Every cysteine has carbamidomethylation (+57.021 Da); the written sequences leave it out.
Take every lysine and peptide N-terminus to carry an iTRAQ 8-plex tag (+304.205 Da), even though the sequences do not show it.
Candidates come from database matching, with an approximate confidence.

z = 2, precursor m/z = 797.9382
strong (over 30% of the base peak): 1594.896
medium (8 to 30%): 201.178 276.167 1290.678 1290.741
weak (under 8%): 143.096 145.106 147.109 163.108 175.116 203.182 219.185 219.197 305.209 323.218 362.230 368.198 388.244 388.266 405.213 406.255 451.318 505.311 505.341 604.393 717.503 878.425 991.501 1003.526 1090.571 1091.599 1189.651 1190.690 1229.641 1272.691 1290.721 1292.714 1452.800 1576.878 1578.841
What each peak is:
175.116 y1 +R
276.167 y2 +T
405.213 y3 +E
878.425 y8
991.501 y9 +I
1090.571 y10 +V
1189.651 y11 +V
406.255 b1 +T
604.393 b3 +VV
1190.690 b9
1594.896 p
305.209 whole tag
Best candidate: TVVISGTLDETR (confidence 99%)
Modifications: only the fixed ones; Chemical formula: C61[13C]7H119N18[15N]O24; Precursor error: -16.4 ppm; Share of listed intensity explained: 54%; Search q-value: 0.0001; Residues the ladder does not order: S5-D9

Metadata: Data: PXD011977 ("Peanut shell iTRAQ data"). Sampled organism(s): Arachis hypogaea. Sample conditions: run type: fraction series; material: shell; extract: high-pH reversed-phase peptide fraction; itraq channels: mixed treatment conditions. Proteins were cut into peptides with trypsin. Data acquired on TripleTOF 5600.